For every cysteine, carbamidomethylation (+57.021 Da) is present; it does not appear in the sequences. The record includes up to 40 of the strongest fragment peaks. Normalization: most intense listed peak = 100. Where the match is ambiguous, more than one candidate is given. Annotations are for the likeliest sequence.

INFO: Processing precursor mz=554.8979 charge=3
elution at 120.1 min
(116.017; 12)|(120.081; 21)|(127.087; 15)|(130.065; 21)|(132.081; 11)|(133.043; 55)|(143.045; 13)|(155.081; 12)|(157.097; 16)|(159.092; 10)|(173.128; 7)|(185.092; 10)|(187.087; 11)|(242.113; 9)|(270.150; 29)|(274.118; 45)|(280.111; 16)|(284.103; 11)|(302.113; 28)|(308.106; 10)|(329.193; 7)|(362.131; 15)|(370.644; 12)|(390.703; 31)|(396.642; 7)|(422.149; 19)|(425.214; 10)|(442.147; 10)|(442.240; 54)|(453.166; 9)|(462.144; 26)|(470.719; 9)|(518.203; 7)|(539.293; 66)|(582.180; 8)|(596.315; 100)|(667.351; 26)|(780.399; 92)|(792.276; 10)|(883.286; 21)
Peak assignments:
- 120.081: F immonium
- 127.087: GP-CO internal
- 133.043: C(cam) immonium
- 155.081: GP internal
- 157.097: P(ox)A-CO internal
- 159.092: W immonium
- 185.092: P(ox)A internal
- 242.113: P(ox)AG internal
- 270.150: y5++
- 274.118: a2
- 280.111: CF-CO internal
- 284.103: b2-H2O
- 302.113: b2
- 308.106: CF internal
- 329.193: y3
- 390.703: y8++
- 422.149: CFN internal
- 425.214: y4-NH3
- 442.240: y4
- 462.144: b3
- 470.719: y9++
- 539.293: y5
- 582.180: CFNC internal
- 596.315: y6
- 667.351: y7
- 780.399: y8
- 883.286: b6
Peptide candidates:
* DWCFNCP(ox)AGPP(ox)GPR	strong, 90%
Modified residues: oxidation on P7 and oxidation on P11
Formula: C71H99N21O22S2
Mass error: +0.2 ppm
Backbone bonds with an ion: 9 of 13
Organism: Brugia malayi
Neutral mass: 1661.672 Da
Residues whose order the peaks leave open: D1-W2, F4-N5, G12-R14

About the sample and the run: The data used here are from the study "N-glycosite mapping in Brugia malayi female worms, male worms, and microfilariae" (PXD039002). Sample organism: Brugia malayi. Sample conditions: material: whole worms; time: adult male; treatment: PNGase F deglycosylation in 18O water; extract: total tryptic peptides (no enrichment). Proteins were subjected to digestion with trypsin. The instrument was Q Exactive.